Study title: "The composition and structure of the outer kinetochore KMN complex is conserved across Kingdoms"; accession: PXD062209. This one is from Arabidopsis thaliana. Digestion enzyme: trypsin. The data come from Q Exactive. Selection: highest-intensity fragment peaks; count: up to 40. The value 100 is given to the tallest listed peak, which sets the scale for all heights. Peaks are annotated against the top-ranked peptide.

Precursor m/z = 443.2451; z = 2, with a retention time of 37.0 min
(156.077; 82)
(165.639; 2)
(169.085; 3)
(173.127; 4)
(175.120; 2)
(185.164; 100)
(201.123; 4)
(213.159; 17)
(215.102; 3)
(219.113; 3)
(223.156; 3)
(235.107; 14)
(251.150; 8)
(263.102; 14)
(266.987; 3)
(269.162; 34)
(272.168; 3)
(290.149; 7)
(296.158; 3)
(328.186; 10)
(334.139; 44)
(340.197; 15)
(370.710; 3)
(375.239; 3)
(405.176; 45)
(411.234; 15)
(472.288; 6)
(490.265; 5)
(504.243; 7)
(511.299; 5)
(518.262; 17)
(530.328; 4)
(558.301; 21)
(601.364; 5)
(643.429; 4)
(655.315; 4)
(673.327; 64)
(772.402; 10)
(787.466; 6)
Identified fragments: 156.077 y1; 269.162 y2; 340.197 y3; 411.234 y4; 558.301 y5; 673.327 y6; 772.402 y7; 213.159 b2; 328.186 b3; 251.150 y2-H2O; 655.315 y6-H2O; 185.164 a2; 215.102 VD internal; 219.113 FA internal; 235.107 DF-CO internal; 263.102 DF internal; 290.149 FAA internal; 334.139 DFA internal; 405.176 DFAA internal
First choice: LVDFAALH [confident]
Modified residues: none
Theoretical neutral mass: 884.4756 Da
Error: +0.0 ppm
Matched intensity: 85%
Residues whose order the peaks leave open: none